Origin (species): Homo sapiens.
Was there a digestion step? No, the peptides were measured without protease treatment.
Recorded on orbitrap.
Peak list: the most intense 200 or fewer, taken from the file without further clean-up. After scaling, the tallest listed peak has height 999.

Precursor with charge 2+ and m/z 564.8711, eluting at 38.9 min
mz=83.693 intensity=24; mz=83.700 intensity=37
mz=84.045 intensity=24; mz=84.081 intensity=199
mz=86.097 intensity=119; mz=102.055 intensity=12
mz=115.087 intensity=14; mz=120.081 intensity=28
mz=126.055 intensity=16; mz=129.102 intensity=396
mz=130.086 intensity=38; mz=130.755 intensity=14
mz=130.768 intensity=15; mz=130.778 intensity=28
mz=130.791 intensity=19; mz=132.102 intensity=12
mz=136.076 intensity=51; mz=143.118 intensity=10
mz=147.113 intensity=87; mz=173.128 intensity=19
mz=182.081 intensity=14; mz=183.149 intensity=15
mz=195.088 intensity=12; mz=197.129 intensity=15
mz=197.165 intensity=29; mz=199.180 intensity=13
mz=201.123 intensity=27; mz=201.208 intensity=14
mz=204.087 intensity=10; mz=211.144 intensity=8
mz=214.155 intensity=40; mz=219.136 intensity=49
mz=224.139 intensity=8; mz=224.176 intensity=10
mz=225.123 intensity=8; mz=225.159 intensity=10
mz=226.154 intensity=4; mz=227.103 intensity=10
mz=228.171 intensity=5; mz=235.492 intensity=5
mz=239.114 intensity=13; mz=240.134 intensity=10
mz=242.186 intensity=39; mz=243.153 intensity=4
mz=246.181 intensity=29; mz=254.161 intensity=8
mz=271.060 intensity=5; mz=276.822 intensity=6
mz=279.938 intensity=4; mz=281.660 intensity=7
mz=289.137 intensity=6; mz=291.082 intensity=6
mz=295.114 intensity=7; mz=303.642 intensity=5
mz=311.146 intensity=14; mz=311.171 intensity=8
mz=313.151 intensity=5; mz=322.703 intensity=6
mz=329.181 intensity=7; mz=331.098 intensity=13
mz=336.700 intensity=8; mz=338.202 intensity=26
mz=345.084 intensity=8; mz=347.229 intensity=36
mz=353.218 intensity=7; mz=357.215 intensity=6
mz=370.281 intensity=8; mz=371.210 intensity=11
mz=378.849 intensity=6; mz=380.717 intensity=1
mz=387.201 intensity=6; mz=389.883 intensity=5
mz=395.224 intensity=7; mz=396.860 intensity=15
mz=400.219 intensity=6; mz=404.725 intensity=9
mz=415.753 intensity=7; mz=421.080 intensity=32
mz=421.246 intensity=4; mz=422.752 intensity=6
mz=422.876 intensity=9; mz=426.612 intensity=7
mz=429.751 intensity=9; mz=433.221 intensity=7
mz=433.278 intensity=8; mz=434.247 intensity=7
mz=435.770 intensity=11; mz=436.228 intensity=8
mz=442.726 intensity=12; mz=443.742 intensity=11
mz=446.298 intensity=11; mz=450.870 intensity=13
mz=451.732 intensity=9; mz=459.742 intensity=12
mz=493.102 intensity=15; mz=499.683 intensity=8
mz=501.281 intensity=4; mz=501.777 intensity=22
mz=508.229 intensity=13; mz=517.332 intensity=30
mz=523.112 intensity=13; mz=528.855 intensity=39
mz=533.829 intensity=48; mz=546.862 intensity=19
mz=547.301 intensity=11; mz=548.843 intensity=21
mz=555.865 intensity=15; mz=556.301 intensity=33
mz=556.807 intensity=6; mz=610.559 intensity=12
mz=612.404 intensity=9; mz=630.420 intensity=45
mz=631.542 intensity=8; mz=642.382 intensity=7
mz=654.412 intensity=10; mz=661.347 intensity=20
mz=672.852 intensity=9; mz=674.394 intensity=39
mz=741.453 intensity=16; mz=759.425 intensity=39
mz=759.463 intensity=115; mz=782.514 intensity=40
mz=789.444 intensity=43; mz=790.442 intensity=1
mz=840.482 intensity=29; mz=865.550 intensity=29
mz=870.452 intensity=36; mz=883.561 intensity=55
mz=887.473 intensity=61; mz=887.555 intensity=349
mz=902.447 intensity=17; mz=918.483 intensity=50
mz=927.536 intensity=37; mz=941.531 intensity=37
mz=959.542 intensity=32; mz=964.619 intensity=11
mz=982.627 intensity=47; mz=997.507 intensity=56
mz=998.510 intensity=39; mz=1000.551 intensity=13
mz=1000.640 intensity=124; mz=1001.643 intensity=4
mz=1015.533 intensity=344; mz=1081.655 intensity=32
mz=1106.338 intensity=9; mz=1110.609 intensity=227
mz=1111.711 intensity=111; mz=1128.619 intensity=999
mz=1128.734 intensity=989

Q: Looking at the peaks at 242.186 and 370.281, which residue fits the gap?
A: Peak-to-peak difference 128.095; matches lysine (K), residue mass 128.095.

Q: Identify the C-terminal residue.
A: Lysine [K].

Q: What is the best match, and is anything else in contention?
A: KIKEIAVTVK
Match probability: 99%
Also possible: none

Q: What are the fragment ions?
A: 84.045 -> Imm-E-H2O, 84.081 -> Imm-K-NH3, 86.097 -> Imm-L/I, 102.055 -> Imm-E, 129.102 -> y1-H2O, 130.086 -> y1-NH3, 147.113 -> y1, 224.176 -> b2-H2O, 225.159 -> b2-NH3, 228.171 -> y2-H2O, 242.186 -> b2, 246.181 -> y2, 347.229 -> y3, 370.281 -> b3, 433.278 -> b8-H2O++, 435.770 -> y8-NH3++, 446.298 -> y4, 517.332 -> y5, 555.865 -> precursor-H2O++, 612.404 -> b5, 630.420 -> y6, 741.453 -> y7-H2O, 759.463 -> y7, 782.514 -> b7, 865.550 -> b8-H2O, 883.561 -> b8, 887.555 -> y8, 964.619 -> b9-H2O, 982.627 -> b9, 1000.640 -> y9, 1001.643 -> y9 isotope, 1128.734 -> precursor

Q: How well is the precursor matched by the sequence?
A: The deviation from the calculated m/z of 564.8712 is -0.1 ppm.